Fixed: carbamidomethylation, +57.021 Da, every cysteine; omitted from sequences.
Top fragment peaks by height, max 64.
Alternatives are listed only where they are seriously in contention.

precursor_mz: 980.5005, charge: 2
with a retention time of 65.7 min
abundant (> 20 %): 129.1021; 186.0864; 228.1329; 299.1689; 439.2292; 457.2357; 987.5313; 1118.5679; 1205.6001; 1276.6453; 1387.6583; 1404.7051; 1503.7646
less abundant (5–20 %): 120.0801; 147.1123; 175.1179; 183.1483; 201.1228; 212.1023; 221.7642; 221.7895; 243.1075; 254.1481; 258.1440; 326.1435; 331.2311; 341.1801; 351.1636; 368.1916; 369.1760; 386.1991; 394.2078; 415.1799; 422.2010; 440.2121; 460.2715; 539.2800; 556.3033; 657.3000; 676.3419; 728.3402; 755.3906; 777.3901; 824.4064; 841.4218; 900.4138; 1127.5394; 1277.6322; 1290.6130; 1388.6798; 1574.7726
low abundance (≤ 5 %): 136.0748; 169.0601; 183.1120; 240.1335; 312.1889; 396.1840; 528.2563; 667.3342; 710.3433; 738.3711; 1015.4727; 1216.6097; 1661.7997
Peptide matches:
  ANLSAVQASMPLTSEEALK (0.99)
Molecular formula: C83H142N22O30S
Intensity explained: 76%
From protein: Serine/threonine-protein kinase 31 (Stk31, Q99MW1)
Position in protein: 816-834
Stretches of unproven order: A1-N2, P11-L12, S14-E15, A17-L18
Fragment annotation: 129.1021 [y1-H2O]; 147.1123 [y1]; 169.0601 [b2-NH3]; 183.1120 [int. LS-H2O]; 186.0864 [b2]; 201.1228 [int. LS]; 228.1329 [int. NL]; 240.1335 [int. SAV-H2O]; 258.1440 [int. SAV]; 299.1689 [b3]; 312.1889 [int. PLT]; 331.2311 [y3]; 368.1916 [b4-H2O]; 369.1760 [b4-NH3]; 386.1991 [b4]; 439.2292 [b5-H2O]; 440.2121 [b5-NH3]; 457.2357 [b5]; 460.2715 [y4]; 539.2800 [b6-NH3]; 556.3033 [b6]; 657.3000 [int. PLTSEE]; 667.3342 [b7-NH3]; 676.3419 [y6]; 738.3711 [b8-NH3]; 755.3906 [b8]; 777.3901 [y7]; 824.4064 [b9-H2O]; 987.5313 [y9]; 1118.5679 [y10]; 1205.6001 [y11]; 1276.6453 [y12]; 1387.6583 [y13-NH3]; 1404.7051 [y13]; 1503.7646 [y14]; 1574.7726 [y15]; 1661.7997 [y16]

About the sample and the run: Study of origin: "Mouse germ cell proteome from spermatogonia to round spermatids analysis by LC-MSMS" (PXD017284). In terms of species, the sample is from Mus musculus. Sample conditions: material: male germ cells; fraction: fraction 2. Cleaved with trypsin. These are HCD spectra acquired on Q Exactive HF.